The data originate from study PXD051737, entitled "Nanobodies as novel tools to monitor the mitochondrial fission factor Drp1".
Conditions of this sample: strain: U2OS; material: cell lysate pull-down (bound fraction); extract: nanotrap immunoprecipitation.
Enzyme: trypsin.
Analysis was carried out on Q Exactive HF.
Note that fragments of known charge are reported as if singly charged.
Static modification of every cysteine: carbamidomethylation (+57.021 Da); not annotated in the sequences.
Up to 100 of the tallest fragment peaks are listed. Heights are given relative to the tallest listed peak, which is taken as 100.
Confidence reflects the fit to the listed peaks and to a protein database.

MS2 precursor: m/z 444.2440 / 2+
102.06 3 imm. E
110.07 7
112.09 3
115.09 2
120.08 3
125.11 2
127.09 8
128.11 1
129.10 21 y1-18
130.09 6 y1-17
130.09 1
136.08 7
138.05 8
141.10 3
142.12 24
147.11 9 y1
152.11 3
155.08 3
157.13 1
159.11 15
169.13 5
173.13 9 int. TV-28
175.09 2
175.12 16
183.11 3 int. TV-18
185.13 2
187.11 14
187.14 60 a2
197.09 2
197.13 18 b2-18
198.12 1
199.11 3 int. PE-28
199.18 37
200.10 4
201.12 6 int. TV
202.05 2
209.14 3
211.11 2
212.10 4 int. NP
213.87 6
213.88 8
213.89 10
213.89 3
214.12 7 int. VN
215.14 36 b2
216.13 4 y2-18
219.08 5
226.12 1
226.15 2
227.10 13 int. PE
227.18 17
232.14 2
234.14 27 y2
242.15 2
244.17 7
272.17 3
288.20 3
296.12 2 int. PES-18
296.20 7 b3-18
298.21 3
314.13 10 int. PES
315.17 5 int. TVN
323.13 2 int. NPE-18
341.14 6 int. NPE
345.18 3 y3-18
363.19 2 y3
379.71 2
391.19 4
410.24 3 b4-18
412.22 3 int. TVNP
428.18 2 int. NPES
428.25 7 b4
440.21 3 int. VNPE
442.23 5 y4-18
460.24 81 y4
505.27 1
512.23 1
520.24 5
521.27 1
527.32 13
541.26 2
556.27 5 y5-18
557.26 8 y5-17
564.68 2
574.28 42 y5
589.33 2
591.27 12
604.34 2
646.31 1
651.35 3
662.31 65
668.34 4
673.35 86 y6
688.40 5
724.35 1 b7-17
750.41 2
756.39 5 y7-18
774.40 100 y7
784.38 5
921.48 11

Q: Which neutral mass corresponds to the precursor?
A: It is 886.473 Da, since (m/z − 1.00728) × 2 gives that value.

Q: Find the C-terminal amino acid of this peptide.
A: Lysine, i.e. K.

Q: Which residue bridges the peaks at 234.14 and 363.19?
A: Observed difference: 129.05. Matching residue: glutamate (E). Residue mass: 129.04.

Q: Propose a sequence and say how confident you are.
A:
  ITVNPESK: 99%

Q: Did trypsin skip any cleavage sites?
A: None.